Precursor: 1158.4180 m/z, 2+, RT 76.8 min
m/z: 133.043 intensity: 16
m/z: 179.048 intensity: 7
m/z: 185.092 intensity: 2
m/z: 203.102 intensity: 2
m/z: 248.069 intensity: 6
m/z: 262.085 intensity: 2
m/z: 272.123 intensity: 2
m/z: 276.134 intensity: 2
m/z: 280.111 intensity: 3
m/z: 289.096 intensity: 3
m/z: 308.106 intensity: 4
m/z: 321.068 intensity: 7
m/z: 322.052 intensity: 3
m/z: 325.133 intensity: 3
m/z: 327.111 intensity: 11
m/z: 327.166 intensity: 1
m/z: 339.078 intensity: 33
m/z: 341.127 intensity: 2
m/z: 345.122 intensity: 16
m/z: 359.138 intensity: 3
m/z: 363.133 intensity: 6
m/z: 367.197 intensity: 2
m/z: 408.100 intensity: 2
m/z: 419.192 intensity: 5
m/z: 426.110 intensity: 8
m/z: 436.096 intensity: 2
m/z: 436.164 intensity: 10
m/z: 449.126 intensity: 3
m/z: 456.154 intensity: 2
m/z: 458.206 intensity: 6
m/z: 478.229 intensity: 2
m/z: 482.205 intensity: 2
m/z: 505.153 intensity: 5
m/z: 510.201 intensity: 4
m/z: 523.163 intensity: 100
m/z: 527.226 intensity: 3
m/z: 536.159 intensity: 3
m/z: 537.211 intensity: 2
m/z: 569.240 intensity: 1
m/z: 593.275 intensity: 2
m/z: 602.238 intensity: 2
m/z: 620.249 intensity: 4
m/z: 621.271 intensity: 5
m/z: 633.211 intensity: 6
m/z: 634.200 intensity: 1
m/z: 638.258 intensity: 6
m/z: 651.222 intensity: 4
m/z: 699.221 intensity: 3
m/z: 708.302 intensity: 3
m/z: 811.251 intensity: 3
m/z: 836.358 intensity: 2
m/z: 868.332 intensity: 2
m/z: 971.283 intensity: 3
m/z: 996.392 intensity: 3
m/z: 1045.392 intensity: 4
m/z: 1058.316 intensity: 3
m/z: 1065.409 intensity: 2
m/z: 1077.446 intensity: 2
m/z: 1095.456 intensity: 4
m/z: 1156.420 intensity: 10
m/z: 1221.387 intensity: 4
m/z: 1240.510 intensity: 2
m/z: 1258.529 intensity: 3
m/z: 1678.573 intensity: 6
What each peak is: 523.163 -> y4, 339.078 -> y2, 345.122 -> b3-H2O, 133.043 -> imm C(cam), 436.164 -> int C(cam)FQ, 426.110 -> y3, 179.048 -> y1, 321.068 -> y2-H2O, 458.206 -> int PTC(cam)V, 633.211 -> y5-H2O, 638.258 -> b5, 248.069 -> int SC(cam), 1678.573 -> y13, 363.133 -> b3, 621.271 -> int PTC(cam)VY, 505.153 -> y4-H2O, 620.249 -> b5-H2O, 1095.456 -> b9, 510.201 -> b4, 308.106 -> int C(cam)F, 651.222 -> y5, 1221.387 -> y9, 280.111 -> int C(cam)F-CO, 1058.316 -> y8, 359.138 -> int PTC(cam), 536.159 -> int SC(cam)C(cam)Q, 971.283 -> y7, 811.251 -> y6, 708.302 -> int PTC(cam)VYS, 996.392 -> b8, 289.096 -> int C(cam)Q, 1258.529 -> b10, 449.126 -> int C(cam)C(cam)Q, 185.092 -> b2-H2O, 262.085 -> int TC(cam), 276.134 -> int FQ, 482.205 -> a4, 537.211 -> int TC(cam)FQ, 1077.446 -> b9-H2O, 203.102 -> b2, 1240.510 -> b10-H2O, 836.358 -> b7, 341.127 -> int PTC(cam)-H2O, 408.100 -> y3-H2O, 327.166 -> int QPT, 634.200 -> y5-NH3
Peptide: TTC(cam)FQPTC(cam)VYSC(cam)C(cam)QPSC(cam)C(cam)
Chance of being right: 0.99
Other candidates: none in contention
Molecular formula: C91H138N26O33S6
Monoisotopic mass: 2314.8244 Da
Matched intensity: 84%
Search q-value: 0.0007
Observed mass: 2314.821 Da
Order not shown by the fragments: P6-T7

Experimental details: Sample origin: Homo sapiens. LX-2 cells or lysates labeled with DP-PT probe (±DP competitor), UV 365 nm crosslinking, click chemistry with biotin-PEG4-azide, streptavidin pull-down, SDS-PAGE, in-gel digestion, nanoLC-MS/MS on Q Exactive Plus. Sample conditions: strain: LX-2; material: hepatic stellate cells (live-cell labeling); comparison: 20 µM DP-PT probe versus 20 µM DP-PT probe plus 100 µM DP. Cleavage enzyme: trypsin. Fragmentation technique: HCD.